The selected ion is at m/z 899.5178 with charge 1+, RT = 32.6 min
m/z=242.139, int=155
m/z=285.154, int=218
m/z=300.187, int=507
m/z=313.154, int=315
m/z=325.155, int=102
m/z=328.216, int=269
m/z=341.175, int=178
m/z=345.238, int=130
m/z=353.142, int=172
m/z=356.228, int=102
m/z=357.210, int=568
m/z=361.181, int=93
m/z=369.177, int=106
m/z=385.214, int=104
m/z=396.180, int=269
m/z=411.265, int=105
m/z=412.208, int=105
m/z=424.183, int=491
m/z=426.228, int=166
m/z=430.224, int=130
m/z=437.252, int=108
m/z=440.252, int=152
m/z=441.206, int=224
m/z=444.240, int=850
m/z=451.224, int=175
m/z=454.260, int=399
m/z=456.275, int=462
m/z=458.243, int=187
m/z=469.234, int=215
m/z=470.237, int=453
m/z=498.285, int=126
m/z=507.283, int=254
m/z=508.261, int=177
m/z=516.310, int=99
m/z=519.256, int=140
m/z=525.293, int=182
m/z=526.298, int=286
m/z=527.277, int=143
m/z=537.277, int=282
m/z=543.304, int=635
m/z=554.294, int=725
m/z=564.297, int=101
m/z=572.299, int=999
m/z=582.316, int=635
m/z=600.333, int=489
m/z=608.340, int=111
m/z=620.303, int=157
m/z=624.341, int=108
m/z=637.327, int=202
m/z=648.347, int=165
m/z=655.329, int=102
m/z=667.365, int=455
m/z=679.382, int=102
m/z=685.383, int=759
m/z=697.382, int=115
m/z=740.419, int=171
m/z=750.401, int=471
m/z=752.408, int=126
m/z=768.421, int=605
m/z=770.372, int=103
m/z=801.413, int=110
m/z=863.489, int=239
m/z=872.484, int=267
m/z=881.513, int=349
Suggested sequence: TLIQSGPAL (confidence 99%)
Modifications: none
Chemical formula: C40H70N10O13
Matched intensity: 54%
Bond coverage: 7 of 8
Source protein: Nuclear receptor coactivator 5 (NCOA5, Q9HCD5)
Location: 546-554
Protein's organism: Homo sapiens
Annotation:
- 300.187: y3
- 328.216: b3
- 357.210: y4
- 426.228: y5-H2O
- 444.240: y5
- 456.275: b4
- 525.293: b5-H2O
- 543.304: b5
- 554.294: y6-H2O
- 572.299: y6
- 582.316: b6-H2O
- 600.333: b6
- 667.365: y7-H2O
- 679.382: b7-H2O
- 685.383: y7
- 697.382: b7
- 740.419: a8
- 750.401: b8-H2O
- 768.421: b8
- 881.513: precursor-H2O

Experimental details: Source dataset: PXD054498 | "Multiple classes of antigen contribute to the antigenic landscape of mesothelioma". The origin of the sample is Homo sapiens. The study maps the HLA class I immunopeptidome of mesothelioma to find candidate vaccine antigens such as cancer-testis antigens, endogenous retrovirus peptides and modified peptides. This deposit holds four pleural effusion cell samples, one per patient with epithelioid mesothelioma, each analysed once; there is no control group. Recorded for this sample: material: pleural effusion cells; clinical group: epithelioid malignant pleural mesothelioma; extract: HLA class I peptides (W6/32 immunoprecipitation). The peptides under study were measured in the absence of a protease digestion step. Note that the instrument was Bruker Daltonics timsTOF series.